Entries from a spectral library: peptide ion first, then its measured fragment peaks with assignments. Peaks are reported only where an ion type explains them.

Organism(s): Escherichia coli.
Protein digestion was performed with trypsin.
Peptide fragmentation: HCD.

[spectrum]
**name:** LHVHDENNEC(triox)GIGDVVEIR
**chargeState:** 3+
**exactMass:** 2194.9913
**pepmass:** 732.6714
Peak m/z   INTENSITY  Annotation
175.119    14.1       y1
288.203    20.3       y2
417.245    13.2       y3
480.219    16.4       b8^2
516.314    14.1       y4
536.229    13.7       b9-NH3^2
544.741    27.3       b9^2
615.381    17.5       y5
730.412    14.2       y6
787.431    100.0      y7
845.391    7.4        b7
900.513    9.7        y8
957.535    21.7       y9
1296.485   7.5        b11
Confidence: 90%

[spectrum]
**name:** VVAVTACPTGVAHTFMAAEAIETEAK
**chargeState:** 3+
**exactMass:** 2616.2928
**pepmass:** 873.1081
Peak m/z   INTENSITY  Annotation
171.113    13.5       internal VA
171.149    97.4       a2
199.144    89.6       b2
218.150    15.8       y2
254.150    9.3        internal AVT-H2O
270.181    100.0      b3
272.159    9.5        internal AVT
341.255    16.2       a4
369.249    11.2       b4
371.229    6.3        internal VAVT
448.240    15.4       y4
577.282    15.4       y5
690.366    7.0        y6
761.406    11.2       y7
774.869    6.4        y14^2
890.445    6.7        y8
961.482    10.1       y9
978.477    8.2        y19-H2O^2
987.485    54.0       y19^2
1032.520   11.3       y10
1038.993   37.5       y20^2
1074.515   30.7       y21^2
1116.035   12.2       y22-H2O^2
1116.521   15.2       y22-NH3^2
1125.038   78.8       y22^2
1163.560   10.6       y11
1174.568   24.9       y23^2
1201.579   8.3        y24-NH3^2
1210.088   44.0       y24^2
1310.631   14.9       y12
1411.677   19.1       y13
1548.731   16.0       y14
1619.780   17.2       y15
Confidence: 99%

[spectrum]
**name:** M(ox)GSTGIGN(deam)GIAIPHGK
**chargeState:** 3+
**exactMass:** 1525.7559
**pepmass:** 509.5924
Peak m/z   INTENSITY  Annotation
204.134    8.2        y2
205.064    14.5       b2
276.167    9.4        y5^2
341.195    15.5       y3
420.236    29.7       y4-H2O
438.246    100.0      y4
450.164    11.0       b5
499.252    9.3        b6-CH4SO
551.332    20.6       y5
563.249    8.1        b6
622.368    80.3       y6
728.318    13.9       b9-CH4SO
774.310    9.2        b9-H2O
792.316    12.4       b9
792.479    8.7        y8
964.517    8.6        y10
Confidence: 95%